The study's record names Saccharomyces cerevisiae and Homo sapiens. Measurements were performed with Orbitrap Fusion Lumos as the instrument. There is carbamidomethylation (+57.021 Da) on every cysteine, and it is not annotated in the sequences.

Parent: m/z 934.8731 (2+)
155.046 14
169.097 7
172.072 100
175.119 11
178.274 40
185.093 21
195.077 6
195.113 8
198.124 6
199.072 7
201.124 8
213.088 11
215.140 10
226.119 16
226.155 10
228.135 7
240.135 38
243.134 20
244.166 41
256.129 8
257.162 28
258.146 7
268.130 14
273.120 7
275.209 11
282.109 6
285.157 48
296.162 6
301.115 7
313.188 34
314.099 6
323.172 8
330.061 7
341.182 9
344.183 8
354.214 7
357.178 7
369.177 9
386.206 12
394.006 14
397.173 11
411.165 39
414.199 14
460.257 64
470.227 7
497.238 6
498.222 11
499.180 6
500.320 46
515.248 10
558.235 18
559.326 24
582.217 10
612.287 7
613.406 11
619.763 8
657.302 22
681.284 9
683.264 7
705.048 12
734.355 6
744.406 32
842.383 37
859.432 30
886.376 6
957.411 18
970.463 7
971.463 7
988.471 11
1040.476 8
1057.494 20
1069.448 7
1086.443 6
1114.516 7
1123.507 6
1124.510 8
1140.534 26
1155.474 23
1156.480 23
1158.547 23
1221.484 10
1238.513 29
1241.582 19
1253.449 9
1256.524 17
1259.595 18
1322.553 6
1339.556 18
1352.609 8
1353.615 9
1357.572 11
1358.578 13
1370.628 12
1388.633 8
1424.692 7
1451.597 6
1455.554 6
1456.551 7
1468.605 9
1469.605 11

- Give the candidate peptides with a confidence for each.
  GNIETTS(+79.97)EDGQVFS(+79.97)PK - very strong, 98%

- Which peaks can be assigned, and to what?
  172.07 [b2]; 460.26 [y4-H3PO4]; 285.16 [b3]; 244.17 [y2]; 411.17 [y3]; 842.38 [y7]; 313.19 [y3-H3PO4]; 744.41 [y7-H3PO4]; 859.43 [y8-H3PO4]; 257.16 [a3]; 559.33 [y5-H3PO4]; 1156.48 [y10-H3PO4 isotope]; 1155.47 [y10-H3PO4]; 657.30 [y5]; 243.13 [internal IE]; 957.41 [y8]; 558.24 [y4]; 1256.52 [y11-H3PO4]; 268.13 [b3-NH3]; 155.05 [b2-NH3]; 414.20 [b4]; 1358.58 [y12-H3PO4 isotope]; 386.21 [a4]; 988.47 [y9-H3PO4]; 397.17 [b4-NH3]; 498.22 [b5-NH3]; 1357.57 [y12-H3PO4]; 215.14 [internal IE-CO]; 515.25 [b5]; 226.16 [y2-H2O]; 1253.45 [y10]; 344.18 [internal IET]; 357.18 [internal NIE]; 1456.55 [y12 isotope]; 228.14 [internal NI]; 301.12 [internal DGQ]; 1455.55 [y12]; 497.24 [b5-H2O]

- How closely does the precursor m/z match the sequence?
  Against the calculated m/z of 934.8712, the error is +2.0 ppm.

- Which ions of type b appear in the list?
  b2, b3, b4 and b5.

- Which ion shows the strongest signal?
  The annotation at m/z 172.072 is b2, which stands for the first 2 residues (GN), charge 1+.